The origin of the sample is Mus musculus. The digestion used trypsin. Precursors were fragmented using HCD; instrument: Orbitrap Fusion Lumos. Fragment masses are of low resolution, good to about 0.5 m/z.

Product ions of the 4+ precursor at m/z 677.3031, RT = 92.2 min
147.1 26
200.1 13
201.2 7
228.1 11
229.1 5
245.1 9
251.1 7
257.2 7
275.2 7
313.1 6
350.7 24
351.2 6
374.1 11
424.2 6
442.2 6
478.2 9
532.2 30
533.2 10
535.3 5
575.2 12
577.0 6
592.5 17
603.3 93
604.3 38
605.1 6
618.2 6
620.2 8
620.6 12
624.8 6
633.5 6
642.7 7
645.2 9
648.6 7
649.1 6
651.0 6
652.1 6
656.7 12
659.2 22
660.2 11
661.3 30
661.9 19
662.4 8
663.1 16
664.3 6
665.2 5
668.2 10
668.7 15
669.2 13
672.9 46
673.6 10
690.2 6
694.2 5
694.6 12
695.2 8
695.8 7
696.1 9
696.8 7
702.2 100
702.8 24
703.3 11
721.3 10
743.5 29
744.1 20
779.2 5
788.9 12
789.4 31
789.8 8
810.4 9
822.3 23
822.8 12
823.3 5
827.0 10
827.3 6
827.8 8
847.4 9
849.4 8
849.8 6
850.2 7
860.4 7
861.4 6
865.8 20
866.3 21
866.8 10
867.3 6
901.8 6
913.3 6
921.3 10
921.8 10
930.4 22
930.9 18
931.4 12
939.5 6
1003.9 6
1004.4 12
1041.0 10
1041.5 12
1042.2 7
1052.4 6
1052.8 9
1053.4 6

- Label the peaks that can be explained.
    147.1 y1 +K
  275.2 y2 +K
  535.3 y4 +FI
  810.4 y6 +FQ
  939.5 y7 +E
  592.5 y9 2+ +DE
  656.7 y10 2+ +E
  721.3 y11 2+ +E
  822.3 y13 2+ +SD
  866.3 y14 2+ +S
  930.4 y15 2+ +E
  1003.9 y16 2+ +M[Oxidation]
  1052.8 y17 2+ +P
  702.2 y17 3+
  532.2 b4
  603.3 b5 +A
  350.7 b6 2+ +P
  847.4 b7 +M[Oxidation]
  257.2 y2-H2O
  672.9 precursor-H2O 4+
  533.2 b4 iso1
  604.3 b5 iso1

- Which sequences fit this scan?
  RPDYAPM[Oxidation]ESSDEEDEEFQFIKK
Confidence: near certain, 99%

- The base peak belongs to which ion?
  m/z 702.2 is labelled y17 3+, which refers to the last 17 residues (PMESSDEEDEEFQFIKK), charge 3+.

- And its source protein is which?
  Microfibrillar-associated protein 1A (Mfap1a, C0HKD8), residues 44 to 65.